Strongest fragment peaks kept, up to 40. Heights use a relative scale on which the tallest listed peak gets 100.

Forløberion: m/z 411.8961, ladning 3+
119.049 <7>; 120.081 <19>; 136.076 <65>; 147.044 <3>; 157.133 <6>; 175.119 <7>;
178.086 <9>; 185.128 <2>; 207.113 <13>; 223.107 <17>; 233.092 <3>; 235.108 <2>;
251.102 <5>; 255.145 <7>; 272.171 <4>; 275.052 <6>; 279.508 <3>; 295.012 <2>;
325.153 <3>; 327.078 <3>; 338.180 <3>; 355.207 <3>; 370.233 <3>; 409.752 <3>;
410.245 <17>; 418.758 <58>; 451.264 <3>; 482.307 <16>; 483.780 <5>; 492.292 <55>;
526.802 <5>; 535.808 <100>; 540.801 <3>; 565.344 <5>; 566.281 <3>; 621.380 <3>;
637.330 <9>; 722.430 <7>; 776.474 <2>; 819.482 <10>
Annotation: 120.081: immonium F; 136.076: immonium Y; 175.119: y1; 207.113: internal SF-CO; 223.107: a2; 233.092: b2-H2O; 235.108: internal SF; 251.102: b2; 255.145: y2-NH3; 272.171: y2; 279.508: y7³⁺; 355.207: internal PTR; 370.233: y6²⁺; 409.752: y7-H2O²⁺; 410.245: y7-NH3²⁺; 418.758: y7²⁺; 482.307: y4; 483.780: y8-NH3²⁺; 492.292: y8²⁺; 526.802: y9-H2O²⁺; 535.808: y9²⁺; 565.344: internal PTRPI; 621.380: y5-NH3; 722.430: y6-NH3; 819.482: y7-NH3
Peptide call: YSFPTRPIPR (high, 99%)
Molecular formula: C58H88N16O14; Theoretical neutral mass: 1232.6666 Da; Matched intensity: 87%; Organism: Homo sapiens; Precursor neutral mass: 1232.666 Da

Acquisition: Species: Homo sapiens. MS/MS fragmentation: HCD.